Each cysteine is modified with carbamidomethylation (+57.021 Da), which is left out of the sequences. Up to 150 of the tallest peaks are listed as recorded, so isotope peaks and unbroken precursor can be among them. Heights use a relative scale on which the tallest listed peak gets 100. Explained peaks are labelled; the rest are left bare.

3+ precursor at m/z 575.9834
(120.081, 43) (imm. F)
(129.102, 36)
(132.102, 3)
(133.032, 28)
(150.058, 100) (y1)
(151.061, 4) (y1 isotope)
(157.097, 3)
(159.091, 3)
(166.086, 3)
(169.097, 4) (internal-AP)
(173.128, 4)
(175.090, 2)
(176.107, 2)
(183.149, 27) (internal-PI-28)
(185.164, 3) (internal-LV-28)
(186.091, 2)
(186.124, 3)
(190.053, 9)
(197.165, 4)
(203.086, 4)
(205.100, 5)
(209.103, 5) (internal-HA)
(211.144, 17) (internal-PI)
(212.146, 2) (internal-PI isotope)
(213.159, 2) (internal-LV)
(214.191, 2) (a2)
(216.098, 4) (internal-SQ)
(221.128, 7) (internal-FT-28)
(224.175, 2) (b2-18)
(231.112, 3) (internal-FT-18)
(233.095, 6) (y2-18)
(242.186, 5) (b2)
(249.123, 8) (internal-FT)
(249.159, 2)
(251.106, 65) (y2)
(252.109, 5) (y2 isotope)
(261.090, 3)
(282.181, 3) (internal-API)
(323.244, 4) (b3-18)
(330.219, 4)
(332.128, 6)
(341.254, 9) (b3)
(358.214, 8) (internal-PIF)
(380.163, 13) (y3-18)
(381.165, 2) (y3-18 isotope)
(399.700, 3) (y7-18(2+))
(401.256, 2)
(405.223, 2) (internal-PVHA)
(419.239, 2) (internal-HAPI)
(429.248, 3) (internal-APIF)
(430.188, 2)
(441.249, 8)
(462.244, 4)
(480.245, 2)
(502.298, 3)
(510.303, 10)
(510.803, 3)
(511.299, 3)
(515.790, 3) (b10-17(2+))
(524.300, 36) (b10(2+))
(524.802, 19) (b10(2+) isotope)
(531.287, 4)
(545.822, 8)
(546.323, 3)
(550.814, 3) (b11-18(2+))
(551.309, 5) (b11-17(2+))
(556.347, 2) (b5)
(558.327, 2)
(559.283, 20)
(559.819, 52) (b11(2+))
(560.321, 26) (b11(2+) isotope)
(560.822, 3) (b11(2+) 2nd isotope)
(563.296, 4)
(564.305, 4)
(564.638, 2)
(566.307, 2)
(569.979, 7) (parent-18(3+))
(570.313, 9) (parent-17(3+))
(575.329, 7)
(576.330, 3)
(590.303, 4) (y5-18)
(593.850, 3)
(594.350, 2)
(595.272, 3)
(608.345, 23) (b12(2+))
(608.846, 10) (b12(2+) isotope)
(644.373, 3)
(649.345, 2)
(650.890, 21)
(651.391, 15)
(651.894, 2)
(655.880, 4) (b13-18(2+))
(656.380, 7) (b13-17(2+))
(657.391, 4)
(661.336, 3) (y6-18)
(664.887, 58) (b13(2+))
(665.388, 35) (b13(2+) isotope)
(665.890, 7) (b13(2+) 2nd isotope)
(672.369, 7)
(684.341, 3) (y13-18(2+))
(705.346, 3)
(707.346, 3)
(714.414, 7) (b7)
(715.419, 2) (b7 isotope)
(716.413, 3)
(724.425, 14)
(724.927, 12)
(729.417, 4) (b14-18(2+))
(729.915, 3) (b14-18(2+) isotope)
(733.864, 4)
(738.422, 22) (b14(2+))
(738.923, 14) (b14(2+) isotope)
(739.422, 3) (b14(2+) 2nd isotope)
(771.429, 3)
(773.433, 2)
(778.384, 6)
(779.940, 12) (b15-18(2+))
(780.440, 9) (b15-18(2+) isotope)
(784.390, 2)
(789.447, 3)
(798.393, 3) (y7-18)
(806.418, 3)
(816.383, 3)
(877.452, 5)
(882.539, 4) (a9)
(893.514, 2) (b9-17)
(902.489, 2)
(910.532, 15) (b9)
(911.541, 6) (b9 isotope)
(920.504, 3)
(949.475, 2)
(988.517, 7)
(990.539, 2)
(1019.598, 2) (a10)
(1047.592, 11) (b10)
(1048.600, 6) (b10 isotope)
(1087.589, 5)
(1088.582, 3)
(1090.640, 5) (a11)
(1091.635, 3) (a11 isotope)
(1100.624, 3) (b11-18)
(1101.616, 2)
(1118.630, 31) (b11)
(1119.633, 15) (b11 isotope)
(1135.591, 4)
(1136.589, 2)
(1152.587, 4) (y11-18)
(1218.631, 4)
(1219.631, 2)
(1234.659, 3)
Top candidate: KLVSQTGPVHAPIFTM, probability 99%
Chemical formula: C79H128N20O21S
Error: +0.0 ppm
Share of listed intensity explained: 69%
Cleavages seen: 11 of 15
Protein: Interleukin enhancer-binding factor 3 (ILF3, Q12906)
Position in protein: 419-434
Species: Homo sapiens
Neutral mass: 1724.928 Da
Cleavage: one end was not made by the enzyme
Stretches of unproven order: K1-L2, S4-Q5, T6-G7, P8-V9

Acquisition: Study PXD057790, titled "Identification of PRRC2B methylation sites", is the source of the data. Sample organism: Homo sapiens. Sample conditions: strain: HEK 293T; extract: chymotrypsin digest. Proteins were cut into peptides with chymotrypsin. These are HCD spectra acquired on Q Exactive.